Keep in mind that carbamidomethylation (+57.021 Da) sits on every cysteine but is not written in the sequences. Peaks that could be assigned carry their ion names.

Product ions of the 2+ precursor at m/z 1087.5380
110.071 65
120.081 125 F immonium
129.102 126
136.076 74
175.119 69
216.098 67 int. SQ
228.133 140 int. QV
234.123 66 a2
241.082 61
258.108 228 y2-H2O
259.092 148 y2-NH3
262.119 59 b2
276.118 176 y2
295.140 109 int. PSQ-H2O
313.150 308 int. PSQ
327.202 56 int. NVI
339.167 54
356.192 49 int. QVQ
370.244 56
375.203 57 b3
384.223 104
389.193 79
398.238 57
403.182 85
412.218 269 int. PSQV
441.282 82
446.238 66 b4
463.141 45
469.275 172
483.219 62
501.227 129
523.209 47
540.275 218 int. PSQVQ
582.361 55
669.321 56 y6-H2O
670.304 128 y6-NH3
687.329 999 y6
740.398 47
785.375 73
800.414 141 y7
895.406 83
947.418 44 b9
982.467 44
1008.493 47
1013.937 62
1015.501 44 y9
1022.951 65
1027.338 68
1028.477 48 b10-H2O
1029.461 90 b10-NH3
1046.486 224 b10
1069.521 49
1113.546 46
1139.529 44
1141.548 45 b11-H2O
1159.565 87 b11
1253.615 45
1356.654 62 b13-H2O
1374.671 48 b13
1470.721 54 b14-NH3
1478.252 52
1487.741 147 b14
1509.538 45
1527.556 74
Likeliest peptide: NFLAGSQDNVISQIPSQVQE (confidence 0.90)
PTMs: none
Share of listed intensity explained: 66%
Cleavages seen: 9 of 19
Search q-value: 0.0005
Residues the ladder does not order: N1-F2, G5-N9, S12-Q13, P15-V18, Q19-E20

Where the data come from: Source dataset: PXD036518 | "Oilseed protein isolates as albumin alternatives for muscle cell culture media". Sample details: organism: Glycine max; material: soybean protein isolate; extract: alkaline extraction, acid precipitation, soluble at pH 7.2, ultrafiltration 3 kDa. enzyme=trypsin. Spectra were acquired by HCD fragmentation; the instrument was Orbitrap Exploris 480.